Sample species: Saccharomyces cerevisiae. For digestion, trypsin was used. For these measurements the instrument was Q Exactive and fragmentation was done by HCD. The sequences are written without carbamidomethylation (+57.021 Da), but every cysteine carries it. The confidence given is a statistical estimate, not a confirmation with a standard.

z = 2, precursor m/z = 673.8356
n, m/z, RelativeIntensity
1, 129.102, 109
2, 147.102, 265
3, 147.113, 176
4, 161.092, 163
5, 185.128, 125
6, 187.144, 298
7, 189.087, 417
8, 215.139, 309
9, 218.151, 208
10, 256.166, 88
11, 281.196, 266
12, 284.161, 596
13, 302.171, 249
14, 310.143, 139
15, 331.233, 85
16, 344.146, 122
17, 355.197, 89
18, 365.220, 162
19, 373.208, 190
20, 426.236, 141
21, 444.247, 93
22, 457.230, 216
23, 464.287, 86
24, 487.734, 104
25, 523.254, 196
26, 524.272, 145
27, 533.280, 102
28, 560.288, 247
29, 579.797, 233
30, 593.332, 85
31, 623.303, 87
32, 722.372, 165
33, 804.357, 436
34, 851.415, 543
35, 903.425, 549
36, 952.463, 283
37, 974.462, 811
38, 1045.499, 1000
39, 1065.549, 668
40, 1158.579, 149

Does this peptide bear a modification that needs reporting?
Yes. Mods: dioxidation on M11.

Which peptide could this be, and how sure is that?
TSIAAVEDHIM[Dioxidation]K
Confidence: 0.90

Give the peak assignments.
mz,ion
129.102,y1-H2O
147.113,y1
161.092,a2
185.128,int. IA
189.087,b2
256.166,int. IAA
284.161,b3-H2O
302.171,b3
310.143,y2
344.146,int. VED
355.197,b4-H2O
373.208,b4
426.236,b5-H2O
444.247,b5
487.734,y8²⁺
523.254,y9²⁺
560.288,y4
579.797,y10²⁺
804.357,y6
903.425,y7
974.462,y8
1045.499,y9
1158.579,y10

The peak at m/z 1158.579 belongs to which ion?
Assignment for m/z 1158.579: y10, i.e. the last 10 residues (IAAVEDHIMK), charge 1+.

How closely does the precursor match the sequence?
Since the calculated m/z is 673.8347, the error works out to +1.4 ppm.

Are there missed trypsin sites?
None present.